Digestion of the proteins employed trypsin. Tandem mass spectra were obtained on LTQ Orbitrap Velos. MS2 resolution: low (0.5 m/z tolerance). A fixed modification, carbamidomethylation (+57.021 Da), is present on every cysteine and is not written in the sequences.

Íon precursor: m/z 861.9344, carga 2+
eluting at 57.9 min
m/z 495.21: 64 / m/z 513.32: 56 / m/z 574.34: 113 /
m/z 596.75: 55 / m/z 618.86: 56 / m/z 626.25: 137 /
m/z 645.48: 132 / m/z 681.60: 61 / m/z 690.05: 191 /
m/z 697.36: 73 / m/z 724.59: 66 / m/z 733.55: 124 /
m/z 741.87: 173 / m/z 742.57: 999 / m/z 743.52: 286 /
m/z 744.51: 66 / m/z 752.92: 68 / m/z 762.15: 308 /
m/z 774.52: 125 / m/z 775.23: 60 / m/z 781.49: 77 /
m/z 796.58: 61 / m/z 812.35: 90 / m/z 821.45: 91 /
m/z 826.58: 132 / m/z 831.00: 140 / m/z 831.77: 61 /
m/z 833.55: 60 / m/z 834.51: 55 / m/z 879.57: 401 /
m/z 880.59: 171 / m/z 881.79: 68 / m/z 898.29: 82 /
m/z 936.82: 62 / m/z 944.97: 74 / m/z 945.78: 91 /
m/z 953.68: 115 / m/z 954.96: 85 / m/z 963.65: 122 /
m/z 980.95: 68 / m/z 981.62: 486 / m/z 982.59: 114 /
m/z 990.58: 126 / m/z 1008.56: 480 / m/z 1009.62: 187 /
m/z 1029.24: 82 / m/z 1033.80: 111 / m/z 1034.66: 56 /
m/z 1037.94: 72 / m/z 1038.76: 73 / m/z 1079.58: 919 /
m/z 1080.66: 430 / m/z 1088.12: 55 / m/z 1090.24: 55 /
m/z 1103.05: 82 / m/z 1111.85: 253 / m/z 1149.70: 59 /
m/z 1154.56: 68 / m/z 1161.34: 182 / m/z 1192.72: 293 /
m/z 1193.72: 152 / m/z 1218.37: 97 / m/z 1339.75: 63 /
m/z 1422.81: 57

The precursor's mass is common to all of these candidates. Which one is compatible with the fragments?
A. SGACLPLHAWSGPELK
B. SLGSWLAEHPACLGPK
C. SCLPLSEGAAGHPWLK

Answer: B
The b and y ions that match come to 1 for A, 14 for B and 3 for C.

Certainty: 0.99
Labelled peaks:
* 513.32 = b5-H2O
* 574.34 = y5
* 645.48 = y6
* 690.05 = y12++
* 697.36 = b7-H2O
* 733.55 = y13++
* 742.57 = y7
* 743.52 = y7 isotope
* 762.15 = y14++
* 826.58 = b8-H2O
* 879.57 = y8
* 880.59 = y8 isotope
* 963.65 = b9-H2O
* 981.62 = b9
* 982.59 = b9 isotope
* 990.58 = y9-H2O
* 1008.56 = y9
* 1009.62 = y9 isotope
* 1079.58 = y10
* 1080.66 = y10 isotope
* 1149.70 = b11
* 1192.72 = y11
* 1193.72 = y11 isotope
* 1422.81 = b13